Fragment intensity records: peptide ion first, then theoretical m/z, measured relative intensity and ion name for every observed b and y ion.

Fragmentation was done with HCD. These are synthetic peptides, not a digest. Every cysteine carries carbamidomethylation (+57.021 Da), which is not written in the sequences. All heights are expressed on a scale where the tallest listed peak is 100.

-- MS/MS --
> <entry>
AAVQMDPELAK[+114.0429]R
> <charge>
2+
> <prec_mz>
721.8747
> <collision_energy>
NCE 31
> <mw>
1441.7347
143.081  7 [b2]
175.119  6 [y1]
242.150  16 [b3]
370.208  10 [b4]
414.240  7 [y6++]
471.754  3 [y7++]
488.294  7 [y3]
501.249  3 [b5]
601.378  5 [y4]
616.276  5 [b6]
650.838  2 [y10++]
730.421  2 [y5]
827.473  100 [y6]
942.500  35 [y7]
1073.541  31 [y8]
1201.599  12 [y9]

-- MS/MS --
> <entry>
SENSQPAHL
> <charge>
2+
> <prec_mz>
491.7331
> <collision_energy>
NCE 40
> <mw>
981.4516
132.102  1 [y1]
217.082  49 [b2]
269.161  100 [y2]
331.125  7 [b3]
340.198  18 [y3]
418.157  4 [b4]
437.251  84 [y4]
565.309  1 [y5]
652.341  8 [y6]
766.384  11 [y7]

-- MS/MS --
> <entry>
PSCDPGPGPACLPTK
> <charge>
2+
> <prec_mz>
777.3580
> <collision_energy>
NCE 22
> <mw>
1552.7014
185.092  2 [b2]
345.123  5 [b3]
345.213  18 [y3]
458.297  3 [y4]
460.150  85 [b4]
547.787  10 [y11++]
557.202  3 [b5]
614.224  8 [b6]
618.328  1 [y5]
685.316  11 [y13++]
728.832  6 [y14++]
936.388  1 [b10]
940.492  12 [y9]
997.514  6 [y10]
1094.566  100 [y11]
1096.419  4 [b11]
1209.503  17 [b12]
1407.603  1 [b14]

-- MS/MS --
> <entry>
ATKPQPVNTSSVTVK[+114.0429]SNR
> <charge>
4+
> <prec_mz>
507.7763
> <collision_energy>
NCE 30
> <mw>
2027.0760
173.092  17 [b2]
175.119  7 [y1]
263.653  12 [b5++]
289.162  10 [y2]
301.187  4 [b3]
309.670  12 [y4++]
312.179  42 [b6++]
359.204  13 [y5++]
361.713  6 [b7++]
376.194  60 [y3]
398.240  4 [b4]
409.728  22 [y6++]
459.262  11 [y7++]
469.259  3 [b9++]
501.602  5 [y13+++]
502.778  9 [y8++]
526.298  100 [b5]
544.288  2 [y14+++]
546.294  13 [y9++]
596.818  20 [y10++]
618.332  86 [y4]
619.338  31 [y16+++]
653.020  2 [y17+++]
653.839  21 [y11++]
656.349  2 [b13++]
703.373  2 [y12++]
717.400  44 [y5]
722.420  8 [b7]
751.900  10 [y13++]
818.448  100 [y6]
836.462  4 [b8]
864.455  3 [y15++]
917.516  21 [y7]
1004.548  26 [y8]
1091.580  25 [y9]
1192.628  2 [y10]
1306.671  1 [y11]

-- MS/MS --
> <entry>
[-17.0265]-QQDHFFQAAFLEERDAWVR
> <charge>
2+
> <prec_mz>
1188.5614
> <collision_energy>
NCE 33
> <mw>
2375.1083
175.119  64 [y1]
274.187  8 [y2]
460.267  5 [y3]
492.184  54 [b4]
531.304  100 [y4]
639.252  36 [b5]
646.331  14 [y5]
731.875  2 [y12++]
786.321  19 [b6]
802.432  8 [y6]
869.439  2 [y14++]
914.379  21 [b7]
931.474  11 [y7]
942.973  4 [y15++]
985.416  12 [b8]
1011.503  45 [y16++]
1056.453  9 [b9]
1060.517  4 [y8]
1203.522  5 [b10]
1316.606  3 [b11]
1320.670  3 [y10]
1462.744  2 [y12]
1845.819  6 [b15]

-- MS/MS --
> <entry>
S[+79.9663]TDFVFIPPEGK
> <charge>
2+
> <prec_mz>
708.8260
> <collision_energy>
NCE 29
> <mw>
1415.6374
147.113  2 [y1]
204.134  2 [y2]
269.053  3 [b2]
384.080  8 [b3]
430.230  5 [y4]
527.282  100 [y5]
531.149  5 [b4]
630.217  3 [b5]
640.366  11 [y6]
777.286  1 [b6]
787.435  25 [y7]
886.503  12 [y8]
1033.572  7 [y9]
1148.599  1 [y10]

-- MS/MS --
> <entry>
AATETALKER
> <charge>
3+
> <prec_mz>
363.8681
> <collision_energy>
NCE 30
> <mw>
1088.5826
143.081  27 [b2]
175.119  45 [y1]
244.129  1 [b3]
273.174  4 [y4++]
304.162  19 [y2]
308.692  12 [y5++]
359.216  52 [y6++]
423.738  22 [y7++]
432.257  49 [y3]
474.261  48 [y8++]
509.780  19 [y9++]
545.341  52 [y4]
616.378  60 [y5]
717.425  100 [y6]
846.468  24 [y7]

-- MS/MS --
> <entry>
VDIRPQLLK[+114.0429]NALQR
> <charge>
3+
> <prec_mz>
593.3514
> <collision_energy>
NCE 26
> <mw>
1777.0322
175.119  29 [y1]
215.103  16 [b2]
303.178  15 [y2]
355.203  11 [b6++]
411.745  20 [b7++]
416.262  34 [y3]
422.243  26 [y6++]
468.287  16 [b8++]
478.785  17 [y7++]
484.288  21 [b4]
487.299  33 [y4]
589.356  32 [b9++]
601.342  100 [y5]
647.883  9 [y10++]
681.896  11 [b11++]
709.399  24 [b6]
725.934  17 [y11++]
738.438  8 [b12++]
782.476  50 [y12++]
822.483  46 [b7]
839.989  68 [y13++]
843.480  48 [y6]
935.567  46 [b8]
956.564  16 [y7]

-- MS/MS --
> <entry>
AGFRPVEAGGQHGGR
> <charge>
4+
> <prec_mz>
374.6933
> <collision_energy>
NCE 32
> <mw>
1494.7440
129.066  21 [b2]
175.119  14 [y1]
213.614  58 [y4++]
216.621  4 [b4++]
232.140  9 [y2]
265.148  4 [b5++]
277.643  2 [y5++]
289.162  100 [y3]
306.154  14 [y6++]
334.665  37 [y7++]
355.513  1 [y11+++]
370.183  31 [y8++]
379.203  4 [b7++]
407.546  4 [y12+++]
426.221  86 [y4]
432.235  13 [b4]
434.705  4 [y9++]
456.569  10 [y13+++]
475.576  23 [y14+++]
532.765  4 [y11++]
554.279  9 [y5]
611.301  15 [y6]
628.357  10 [b6]
668.322  33 [y7]
739.359  16 [y8]
757.399  16 [b7]
868.402  8 [y9]
942.479  4 [b10]
967.470  2 [y10]

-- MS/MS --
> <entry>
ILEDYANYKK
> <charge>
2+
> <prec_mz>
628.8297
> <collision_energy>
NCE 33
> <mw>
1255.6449
147.113  12 [y1]
227.175  43 [b2]
275.208  17 [y2]
356.218  3 [b3]
393.711  2 [y6++]
438.271  18 [y3]
451.224  2 [y7++]
471.245  2 [b4]
515.746  6 [y8++]
552.314  19 [y4]
572.288  15 [y9++]
623.351  24 [y5]
786.414  38 [y6]
901.441  51 [y7]
1030.484  100 [y8]
1143.568  35 [y9]

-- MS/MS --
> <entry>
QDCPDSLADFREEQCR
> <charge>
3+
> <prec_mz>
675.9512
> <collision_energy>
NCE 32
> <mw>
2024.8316
175.119  3 [y1]
244.093  12 [b2]
404.123  6 [b3]
463.208  3 [y3]
512.735  75 [y7++]
570.249  8 [y8++]
592.251  1 [y4]
605.767  14 [y9++]
662.309  10 [y10++]
705.825  44 [y11++]
721.293  2 [y5]
763.339  25 [y12++]
811.865  100 [y13++]
891.880  24 [y14++]
949.394  11 [y15++]

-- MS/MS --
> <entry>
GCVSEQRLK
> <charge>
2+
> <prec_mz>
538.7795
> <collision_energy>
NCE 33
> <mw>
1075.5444
147.113  16 [y1]
218.059  82 [b2]
260.197  4 [y2]
317.128  8 [b3]
380.719  8 [y6++]
404.160  2 [b4]
416.298  5 [y3]
430.253  15 [y7++]
510.269  13 [y8++]
544.357  21 [y4]
673.399  20 [y5]
760.431  100 [y6]
817.362  5 [b7]
859.500  45 [y7]
930.446  5 [b8]

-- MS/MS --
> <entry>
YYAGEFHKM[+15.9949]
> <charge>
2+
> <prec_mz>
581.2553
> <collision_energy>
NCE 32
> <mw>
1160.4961
166.053  12 [y1]
294.148  24 [y2]
327.134  47 [b2]
382.673  6 [y6++]
398.171  6 [b3]
418.192  14 [y7++]
431.207  27 [y3]
499.724  16 [y8++]
578.276  18 [y4]
707.318  6 [y5]
764.340  43 [y6]
835.377  100 [y7]
998.440  18 [y8]